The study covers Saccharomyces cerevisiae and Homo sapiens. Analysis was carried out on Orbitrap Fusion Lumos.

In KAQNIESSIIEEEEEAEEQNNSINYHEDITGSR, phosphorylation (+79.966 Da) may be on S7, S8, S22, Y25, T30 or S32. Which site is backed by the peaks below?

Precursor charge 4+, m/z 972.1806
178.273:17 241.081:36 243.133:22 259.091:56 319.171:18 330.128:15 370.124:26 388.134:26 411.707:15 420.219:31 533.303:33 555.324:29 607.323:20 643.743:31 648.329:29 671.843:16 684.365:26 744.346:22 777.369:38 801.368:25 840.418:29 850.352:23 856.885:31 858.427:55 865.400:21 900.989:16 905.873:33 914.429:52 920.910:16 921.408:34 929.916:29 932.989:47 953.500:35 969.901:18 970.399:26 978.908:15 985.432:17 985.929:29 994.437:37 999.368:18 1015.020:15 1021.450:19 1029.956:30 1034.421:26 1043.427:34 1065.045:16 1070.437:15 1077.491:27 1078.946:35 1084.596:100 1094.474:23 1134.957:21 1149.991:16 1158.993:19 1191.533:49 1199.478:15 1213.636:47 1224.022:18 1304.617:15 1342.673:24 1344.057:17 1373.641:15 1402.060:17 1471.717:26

Checked against y9 at 1077.491, y10 at 1191.533 and y11 at 1304.617: S22 fits, no fit for Y25. Take y7 at 777.369, y8 at 914.429 and y10 at 1191.533: this evidence fits S22 and not T30. What is seen for y7 at 777.369, y8 at 914.429 and y10 at 1191.533 fits S22 and does not fit S32. The peptide is KAQNIESSIIEEEEEAEEQNNS(ph)INYHEDITGSR; the site is S22.

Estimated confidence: 99%
Peak annotations:
- int EE-H2O, 241.081
- int IE, 243.133
- int EE, 259.091
- y3, 319.171
- int EEA, 330.128
- int EEE-H2O, 370.124
- int EEE, 388.134
- y4, 420.219
- y5, 533.303
- b5, 555.324
- b11^2, 607.323
- y6, 648.329
- b12^2, 671.843
- b6, 684.365
- y13-H3PO4^2, 744.346
- y7, 777.369
- y14-H3PO4^2, 801.368
- b8-H2O, 840.418
- y14^2, 850.352
- b15-NH3^2, 856.885
- b8, 858.427
- b15^2, 865.400
- y15-NH3^2, 905.873
- y8, 914.429
- y16-H3PO4^2, 929.916
- b9-H2O, 953.500
- y16-H2O^2, 969.901
- y16-NH3^2, 970.399
- y16^2, 978.908
- y17-H3PO4^2, 994.437
- b18-NH3^2, 1021.450
- b18^2, 1029.956
- y17-H2O^2, 1034.421
- y17^2, 1043.427
- y18-NH3^2, 1070.437
- y9, 1077.491
- y18^2, 1078.946
- b10, 1084.596
- y19-H3PO4^2, 1094.474
- y19-NH3^2, 1134.957
- y20-H3PO4^2, 1158.993
- y10, 1191.533
- y20-NH3^2, 1199.478
- b11, 1213.636
- y11, 1304.617
- b12, 1342.673
- y12-H3PO4, 1373.641
- b13, 1471.717